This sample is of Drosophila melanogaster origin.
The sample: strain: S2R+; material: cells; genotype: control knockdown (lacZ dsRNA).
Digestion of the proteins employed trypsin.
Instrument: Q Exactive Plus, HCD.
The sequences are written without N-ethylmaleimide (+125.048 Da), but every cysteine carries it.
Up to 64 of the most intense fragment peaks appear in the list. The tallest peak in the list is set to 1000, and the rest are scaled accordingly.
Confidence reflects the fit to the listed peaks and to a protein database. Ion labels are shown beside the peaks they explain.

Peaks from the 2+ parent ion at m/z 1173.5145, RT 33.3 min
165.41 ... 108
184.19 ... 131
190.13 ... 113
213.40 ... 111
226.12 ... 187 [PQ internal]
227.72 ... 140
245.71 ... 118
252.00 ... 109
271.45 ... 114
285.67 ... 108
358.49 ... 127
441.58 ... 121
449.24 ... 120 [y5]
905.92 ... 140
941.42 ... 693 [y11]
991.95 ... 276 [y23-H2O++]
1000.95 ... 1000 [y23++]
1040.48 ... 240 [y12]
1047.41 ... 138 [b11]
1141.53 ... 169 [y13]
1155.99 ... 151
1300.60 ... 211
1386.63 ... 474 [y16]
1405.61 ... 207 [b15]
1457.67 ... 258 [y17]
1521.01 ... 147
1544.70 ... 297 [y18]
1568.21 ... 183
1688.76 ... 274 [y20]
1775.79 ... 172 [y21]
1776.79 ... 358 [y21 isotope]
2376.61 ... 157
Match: ETDPQSGSSASGTTVSGSSSSSGSAK, 0.90
Modified residues: none
Elemental formula: C89H148N28O46
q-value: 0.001
Precursor neutral mass: 2345.014 Da
Residues the ladder does not order: E1-D3, P4-Q5, G7-S8, G12-T13, S16-S21, S22-K26